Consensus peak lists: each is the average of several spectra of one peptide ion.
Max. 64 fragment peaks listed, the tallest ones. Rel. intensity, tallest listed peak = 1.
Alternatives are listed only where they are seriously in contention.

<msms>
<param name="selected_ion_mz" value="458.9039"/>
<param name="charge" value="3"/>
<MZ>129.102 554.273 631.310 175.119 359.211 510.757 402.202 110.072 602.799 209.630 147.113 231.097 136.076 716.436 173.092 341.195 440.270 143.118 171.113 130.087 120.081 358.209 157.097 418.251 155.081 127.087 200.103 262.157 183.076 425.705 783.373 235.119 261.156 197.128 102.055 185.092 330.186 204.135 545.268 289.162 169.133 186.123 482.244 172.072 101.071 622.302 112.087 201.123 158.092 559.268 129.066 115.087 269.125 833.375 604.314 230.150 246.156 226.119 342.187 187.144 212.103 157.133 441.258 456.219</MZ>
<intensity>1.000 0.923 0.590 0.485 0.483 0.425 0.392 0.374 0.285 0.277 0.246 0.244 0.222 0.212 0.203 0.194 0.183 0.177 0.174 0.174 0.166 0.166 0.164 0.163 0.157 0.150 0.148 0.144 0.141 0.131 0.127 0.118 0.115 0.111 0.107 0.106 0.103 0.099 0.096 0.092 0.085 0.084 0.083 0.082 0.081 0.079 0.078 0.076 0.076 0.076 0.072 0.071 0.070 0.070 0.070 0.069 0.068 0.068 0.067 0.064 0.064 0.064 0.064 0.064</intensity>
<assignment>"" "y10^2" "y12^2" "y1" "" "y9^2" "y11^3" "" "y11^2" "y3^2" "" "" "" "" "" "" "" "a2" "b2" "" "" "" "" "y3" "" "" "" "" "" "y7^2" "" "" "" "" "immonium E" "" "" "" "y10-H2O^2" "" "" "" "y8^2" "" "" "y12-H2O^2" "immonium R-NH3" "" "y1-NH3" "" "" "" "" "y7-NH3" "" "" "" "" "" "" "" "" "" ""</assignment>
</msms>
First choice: LGPSGLSTEDSRR
Confidence: 99%
Molecular formula: C55H95N19O22; Theoretical neutral mass: 1373.6899 Da; Share of listed intensity explained: 40%; Bonds covered: 8 of 12; Protein: Uncharacterized protein YbjD (ybjD, P75828); Residues: 351-363; Protein's organism: Escherichia coli

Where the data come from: This sample is of Escherichia coli origin. Fragmentation technique: HCD.